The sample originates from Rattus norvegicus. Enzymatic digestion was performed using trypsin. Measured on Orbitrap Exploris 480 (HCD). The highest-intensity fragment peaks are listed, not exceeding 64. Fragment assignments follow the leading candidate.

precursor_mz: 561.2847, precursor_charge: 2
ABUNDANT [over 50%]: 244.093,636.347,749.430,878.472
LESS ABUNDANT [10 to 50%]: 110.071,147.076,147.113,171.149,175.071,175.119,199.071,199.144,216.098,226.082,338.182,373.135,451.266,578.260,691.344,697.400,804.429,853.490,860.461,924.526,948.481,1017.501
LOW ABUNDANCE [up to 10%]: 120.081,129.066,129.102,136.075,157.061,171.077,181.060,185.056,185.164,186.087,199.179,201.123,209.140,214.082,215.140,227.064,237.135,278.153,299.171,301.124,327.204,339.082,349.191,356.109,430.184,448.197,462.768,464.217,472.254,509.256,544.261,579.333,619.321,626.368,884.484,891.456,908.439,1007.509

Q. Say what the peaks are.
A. 636.347 is y(5), 878.472 is y(7), 749.430 is y(6), 244.093 is b(2), 216.098 is a(2), 373.135 is b(3), 175.119 is y(1), 226.082 is b(2)-H2O, 451.266 is y(3), 338.182 is y(2), 860.461 is y(7)-H2O, 136.075 is immonium Y, 356.109 is b(3)-NH3, 619.321 is y(5)-NH3, 1007.509 is y(8), 227.064 is b(2)-NH3, 299.171 is int LGQ, 186.087 is int GQ

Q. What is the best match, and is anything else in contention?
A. NEELGQLYR
Confidence in the match: almost certain
Looks chimeric with: VVAGVASALAHK [z=2] - 147.113 is y(1), 199.144 is b(2), 327.204 is b(4), 697.400 is y(7), 853.490 is y(9), 924.526 is y(10)